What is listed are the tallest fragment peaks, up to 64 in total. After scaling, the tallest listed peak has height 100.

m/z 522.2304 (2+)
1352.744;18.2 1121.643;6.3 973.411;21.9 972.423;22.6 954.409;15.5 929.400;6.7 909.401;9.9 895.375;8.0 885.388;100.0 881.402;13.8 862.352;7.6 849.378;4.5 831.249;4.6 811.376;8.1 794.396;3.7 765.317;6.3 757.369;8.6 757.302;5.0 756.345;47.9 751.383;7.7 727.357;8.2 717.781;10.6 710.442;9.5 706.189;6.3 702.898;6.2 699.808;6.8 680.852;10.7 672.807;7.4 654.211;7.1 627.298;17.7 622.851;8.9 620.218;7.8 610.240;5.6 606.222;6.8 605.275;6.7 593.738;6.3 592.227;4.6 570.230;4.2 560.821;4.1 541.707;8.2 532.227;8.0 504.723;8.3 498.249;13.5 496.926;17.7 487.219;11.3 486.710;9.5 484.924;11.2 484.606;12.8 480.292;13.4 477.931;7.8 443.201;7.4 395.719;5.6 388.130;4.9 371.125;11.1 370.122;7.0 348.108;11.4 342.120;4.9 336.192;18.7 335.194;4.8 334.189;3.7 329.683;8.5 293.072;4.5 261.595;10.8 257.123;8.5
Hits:
#1 ASEEEYSTK [near certain, 99%]
Modifications: none; Elemental formula: C43H66N10O20; Precursor mass error: +0.7 ppm; Bonds covered: 6 of 8; Precursor neutral mass: 1042.446 Da
Ions assigned:
335.19  y3
498.25  y4
627.30  y5
756.35  y6
885.39  y7
443.20  y7(2+)
972.42  y8
486.71  y8(2+)
954.41  y8-H2O

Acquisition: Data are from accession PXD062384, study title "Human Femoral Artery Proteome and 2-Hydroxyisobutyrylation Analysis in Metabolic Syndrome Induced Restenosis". Species of origin: Homo sapiens. Peptides were produced with trypsin as the protease. The instrument was timsTOF Pro. Processing: isotope clusters collapsed and converted to charge 1; other peaks left as measured.